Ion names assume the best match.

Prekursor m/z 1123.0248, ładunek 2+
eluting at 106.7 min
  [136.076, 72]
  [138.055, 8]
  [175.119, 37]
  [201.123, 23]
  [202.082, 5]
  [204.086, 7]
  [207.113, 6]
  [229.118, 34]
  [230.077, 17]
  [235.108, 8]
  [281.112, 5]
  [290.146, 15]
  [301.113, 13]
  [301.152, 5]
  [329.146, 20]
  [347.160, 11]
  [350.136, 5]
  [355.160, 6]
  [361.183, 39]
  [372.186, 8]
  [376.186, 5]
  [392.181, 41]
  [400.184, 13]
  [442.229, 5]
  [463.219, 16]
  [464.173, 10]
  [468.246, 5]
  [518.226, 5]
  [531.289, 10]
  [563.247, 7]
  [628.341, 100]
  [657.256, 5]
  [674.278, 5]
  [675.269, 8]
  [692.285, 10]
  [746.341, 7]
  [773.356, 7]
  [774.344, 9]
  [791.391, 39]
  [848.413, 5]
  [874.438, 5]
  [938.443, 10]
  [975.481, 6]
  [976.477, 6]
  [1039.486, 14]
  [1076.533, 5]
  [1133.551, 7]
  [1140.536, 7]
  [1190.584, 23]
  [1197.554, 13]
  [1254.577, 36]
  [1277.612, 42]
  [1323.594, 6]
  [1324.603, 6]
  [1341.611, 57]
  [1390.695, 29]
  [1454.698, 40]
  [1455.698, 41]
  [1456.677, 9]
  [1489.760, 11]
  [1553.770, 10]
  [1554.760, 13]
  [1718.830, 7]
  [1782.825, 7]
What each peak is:
y1 175.12
y2 290.15
y3 361.18
y5 531.29
y6 628.34
y8 938.44
y9 1039.49
y10 1140.54
y11 1197.55
y12 1254.58
y13 1341.61
y14 1454.70
y15 1553.77
y17 1782.83
b2 229.12
b3 392.18
b4 463.22
b6 692.29
y8-CH4SO 874.44
y10-CH4SO 1076.53
y11-CH4SO 1133.55
y12-CH4SO 1190.58
y13-CH4SO 1277.61
y13-H2O 1323.59
y14-CH4SO 1390.70
y15-CH4SO 1489.76
y17-CH4SO 1718.83
b6-H2O 674.28
a2 201.12
internal SGG 202.08
internal YA-CO 207.11
internal N(+0.98)N 230.08
internal YA 235.11
internal AN(+0.98)N 301.11
internal N(+0.98)NV 329.15
internal YAN(+0.98) 350.14
internal AN(+0.98)NV 400.18
internal N(+0.98)NVL 442.23
Imm-Y 136.08
y13-H2O+i 1324.60
y14+i 1455.70
y15+i 1554.76
Suggested sequence: DLYAN(+0.98)NVLSGGTTM(+15.99)YPGIADR (possible, 55%) or DLYANN(+0.98)VLSGGTTM(+15.99)YPGIADR (possible, 45%)
These differ only in where the modification sits.

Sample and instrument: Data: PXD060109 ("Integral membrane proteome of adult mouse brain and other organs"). The biological source of the sample is Mus musculus. The protease used was trypsin.